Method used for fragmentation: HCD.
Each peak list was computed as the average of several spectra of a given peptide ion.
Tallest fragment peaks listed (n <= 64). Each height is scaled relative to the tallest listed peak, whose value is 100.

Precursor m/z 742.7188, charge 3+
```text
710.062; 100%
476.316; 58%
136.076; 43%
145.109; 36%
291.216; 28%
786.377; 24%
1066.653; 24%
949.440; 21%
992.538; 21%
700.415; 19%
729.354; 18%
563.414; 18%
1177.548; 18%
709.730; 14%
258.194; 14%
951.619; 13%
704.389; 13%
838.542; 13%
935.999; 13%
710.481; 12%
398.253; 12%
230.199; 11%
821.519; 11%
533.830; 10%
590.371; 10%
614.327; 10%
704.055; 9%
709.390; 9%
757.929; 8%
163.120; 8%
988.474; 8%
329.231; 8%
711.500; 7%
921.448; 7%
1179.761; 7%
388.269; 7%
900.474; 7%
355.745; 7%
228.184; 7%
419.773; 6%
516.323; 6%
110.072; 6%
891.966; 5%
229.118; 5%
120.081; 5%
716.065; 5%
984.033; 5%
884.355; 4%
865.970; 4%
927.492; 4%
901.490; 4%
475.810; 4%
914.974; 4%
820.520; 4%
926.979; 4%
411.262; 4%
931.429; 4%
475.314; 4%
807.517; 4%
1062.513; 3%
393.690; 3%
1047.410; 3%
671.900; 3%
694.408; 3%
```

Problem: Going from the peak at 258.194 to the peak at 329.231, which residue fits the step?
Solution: They sit 71.037 apart, and that matches alanine (A) (residue mass 71.037).

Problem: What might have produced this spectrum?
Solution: (itraq4)-LAS(ph)TDDGYIDLQFK(itraq4)K(itraq4) [fairly confident]

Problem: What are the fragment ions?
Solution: 710.062 = parent-H3PO4+++, 476.316 = y5++, 136.076 = immonium Y, 145.109 = tag ion, 291.216 = y1, 786.377 = b7-H3PO4, 1066.653 = y6, 700.415 = y9++, 729.354 = b6-H3PO4, 563.414 = y2, 1177.548 = b10-H3PO4, 258.194 = b1, 951.619 = y5, 838.542 = y4, 935.999 = y14-H3PO4++, 710.481 = y3, 398.253 = b3-H3PO4, 230.199 = a1, 821.519 = y4-NH3, 533.830 = y6++, 590.371 = y7++, 614.327 = b5-H3PO4, 757.929 = y10++, 329.231 = b2, 900.474 = y13-H3PO4++, 355.745 = y3++, 419.773 = y4++, 229.118 = int. ID, 120.081 = immonium F, 884.355 = b7, 865.970 = y12++, 820.520 = y4-H2O, 411.262 = y4-NH3++, 1047.410 = b8, 671.900 = y8++

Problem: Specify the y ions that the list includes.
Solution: y1, y2, y3, y4, y5, y6, y7, y8, y9, y10 and y12.

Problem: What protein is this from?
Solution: Transmembrane protein 230 (Tmem230, Q8CIB6), residues 22 to 36.